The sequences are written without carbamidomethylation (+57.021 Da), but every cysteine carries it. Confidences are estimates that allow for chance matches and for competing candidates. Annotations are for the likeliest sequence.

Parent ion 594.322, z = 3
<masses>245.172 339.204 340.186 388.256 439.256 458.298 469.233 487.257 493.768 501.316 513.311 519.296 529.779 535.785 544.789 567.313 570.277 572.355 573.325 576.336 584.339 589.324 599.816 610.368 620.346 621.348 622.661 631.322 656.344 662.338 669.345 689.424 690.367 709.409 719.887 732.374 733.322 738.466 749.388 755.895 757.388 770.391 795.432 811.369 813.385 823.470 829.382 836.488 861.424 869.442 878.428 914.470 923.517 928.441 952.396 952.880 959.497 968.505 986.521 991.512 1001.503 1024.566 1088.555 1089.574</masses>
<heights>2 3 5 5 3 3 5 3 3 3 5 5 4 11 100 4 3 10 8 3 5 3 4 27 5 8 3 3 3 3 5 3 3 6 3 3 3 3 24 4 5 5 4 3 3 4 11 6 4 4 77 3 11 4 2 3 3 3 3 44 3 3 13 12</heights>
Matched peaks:
- 458.298: y4
- 573.325: y5
- 823.470: y7
- 986.521: y8
- 493.768: y8++
- 656.344: y11++
- 770.391: y13++
- 584.339: b5
- 795.432: b7
- 662.338: b11++
- 567.313: b5-NH3
ID: KIEVNPNYIHDLTPK
Posterior probability: 70%

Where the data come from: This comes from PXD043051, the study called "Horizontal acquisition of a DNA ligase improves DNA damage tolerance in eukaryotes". The biological material was derived from Adineta vaga. Experimental condition: material: whole animal soluble protein extract. Protease used: trypsin. The spectra were recorded on timsTOF Pro.